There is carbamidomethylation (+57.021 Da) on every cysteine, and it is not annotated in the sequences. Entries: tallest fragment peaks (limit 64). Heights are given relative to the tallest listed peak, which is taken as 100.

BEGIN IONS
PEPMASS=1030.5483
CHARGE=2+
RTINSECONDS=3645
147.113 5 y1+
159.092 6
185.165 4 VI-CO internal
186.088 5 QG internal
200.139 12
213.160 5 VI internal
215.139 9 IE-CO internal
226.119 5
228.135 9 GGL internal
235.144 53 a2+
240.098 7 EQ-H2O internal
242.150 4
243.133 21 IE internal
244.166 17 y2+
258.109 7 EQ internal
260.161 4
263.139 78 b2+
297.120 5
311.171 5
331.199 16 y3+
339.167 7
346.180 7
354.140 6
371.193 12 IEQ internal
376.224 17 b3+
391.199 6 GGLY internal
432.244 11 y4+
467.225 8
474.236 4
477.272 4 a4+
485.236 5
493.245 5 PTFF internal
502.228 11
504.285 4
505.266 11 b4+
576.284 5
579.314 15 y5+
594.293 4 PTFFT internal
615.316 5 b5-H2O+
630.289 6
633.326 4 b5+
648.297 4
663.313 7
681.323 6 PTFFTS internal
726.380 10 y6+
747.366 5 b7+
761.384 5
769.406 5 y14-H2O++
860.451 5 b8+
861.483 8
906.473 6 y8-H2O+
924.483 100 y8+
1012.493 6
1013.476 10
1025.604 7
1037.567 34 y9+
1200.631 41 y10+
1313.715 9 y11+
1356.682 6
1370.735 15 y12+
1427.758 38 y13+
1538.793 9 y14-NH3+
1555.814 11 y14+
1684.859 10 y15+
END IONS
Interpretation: YVIEQGGLYLPTFFTSPK
Conf.: high
Share of listed intensity explained: 80%
Precursor neutral mass: 2059.082 Da

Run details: Derived from Arabidopsis thaliana. Freeze-dried seeds extracted in Tris/sucrose/KCl/MgCl2 buffer with cycloheximide and chloramphenicol; chloroform/methanol precipitation; tryptic digest; Oasis HLB SPE cleanup; nanoAcquity 2-D UPLC coupled to Q Exactive HF. Experimental condition: strain: Columbia-0; material: germinating seeds; genotype: wild type; extract: total protein, chloroform/methanol precipitation, tryptic digest. Protease: trypsin. Acquisition: HCD on Q Exactive HF.